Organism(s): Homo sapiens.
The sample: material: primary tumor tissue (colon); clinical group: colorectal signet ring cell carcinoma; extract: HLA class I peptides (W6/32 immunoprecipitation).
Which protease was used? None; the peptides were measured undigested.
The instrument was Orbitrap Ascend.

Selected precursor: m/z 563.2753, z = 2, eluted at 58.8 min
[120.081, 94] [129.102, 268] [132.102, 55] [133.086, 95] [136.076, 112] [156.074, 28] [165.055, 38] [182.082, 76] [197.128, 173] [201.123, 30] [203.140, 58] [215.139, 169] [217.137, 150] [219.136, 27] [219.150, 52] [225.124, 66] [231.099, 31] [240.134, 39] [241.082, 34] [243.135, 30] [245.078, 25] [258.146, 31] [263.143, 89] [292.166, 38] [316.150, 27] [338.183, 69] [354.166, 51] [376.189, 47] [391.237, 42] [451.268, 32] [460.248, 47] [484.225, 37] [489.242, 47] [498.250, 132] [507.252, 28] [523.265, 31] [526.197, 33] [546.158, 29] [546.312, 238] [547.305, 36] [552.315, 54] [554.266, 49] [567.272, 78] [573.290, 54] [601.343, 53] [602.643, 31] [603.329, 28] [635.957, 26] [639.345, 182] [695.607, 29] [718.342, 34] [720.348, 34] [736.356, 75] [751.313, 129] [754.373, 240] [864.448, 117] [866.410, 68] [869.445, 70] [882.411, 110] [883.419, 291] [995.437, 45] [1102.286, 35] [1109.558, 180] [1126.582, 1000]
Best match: ELEDSTLRY
Probability correct: 99%
PTMs: none; Chemical formula: C48H76N12O19; Calculated mass: 1124.5350 Da; Precursor error: +1.0 ppm; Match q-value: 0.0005; From protein: Plectin (PLEC, Q15149); Residues: 653-661; Species: Homo sapiens; Observed mass: 1124.536 Da
Assignments:
883.419	y7
754.373	y6
639.345	y5
215.139	a2
136.076	Imm-Y
182.082	y1
736.356	y6-H2O
338.183	y2
225.124	b2-H2O
552.315	y4
354.166	b3-H2O
554.266	precursor-H2O^2+
451.268	y3
243.135	b2